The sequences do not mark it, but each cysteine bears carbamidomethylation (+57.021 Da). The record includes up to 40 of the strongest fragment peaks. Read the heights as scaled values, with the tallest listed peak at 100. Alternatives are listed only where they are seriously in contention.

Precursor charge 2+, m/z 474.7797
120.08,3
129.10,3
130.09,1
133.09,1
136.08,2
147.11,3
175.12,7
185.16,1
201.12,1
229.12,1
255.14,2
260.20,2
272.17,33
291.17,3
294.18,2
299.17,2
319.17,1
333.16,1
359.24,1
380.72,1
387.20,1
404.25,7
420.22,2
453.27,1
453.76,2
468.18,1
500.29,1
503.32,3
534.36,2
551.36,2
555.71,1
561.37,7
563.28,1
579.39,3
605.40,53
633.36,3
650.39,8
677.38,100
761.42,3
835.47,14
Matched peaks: {"120.08": "imm. F", "129.10": "y1-H2O", "130.09": "y1-NH3", "147.11": "y1", "291.17": "y3", "299.17": "b3", "380.72": "y7-H2O 2+", "404.25": "y4", "503.32": "y5", "633.36": "y6-NH3", "650.39": "y6", "761.42": "y7-NH3", "835.47": "y8"}
Likeliest peptide: LGQFVLGSK
Assignment confidence: 99%
Modifications: none
Precursor mass error: +0.9 ppm
Explained intensity: 19%
Bonds covered: 6 of 8
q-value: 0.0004

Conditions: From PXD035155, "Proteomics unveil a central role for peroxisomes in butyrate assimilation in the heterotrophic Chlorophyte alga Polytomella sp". Sampled organism(s): Polytomella sp. SAG 198.80. Recorded for this sample: strain: SAG 198.80; material: cells; medium: HBP medium with butyrate (1 gC/L); time: exponential growth phase. Cleavage enzyme: trypsin. Instrument | Q Exactive HF.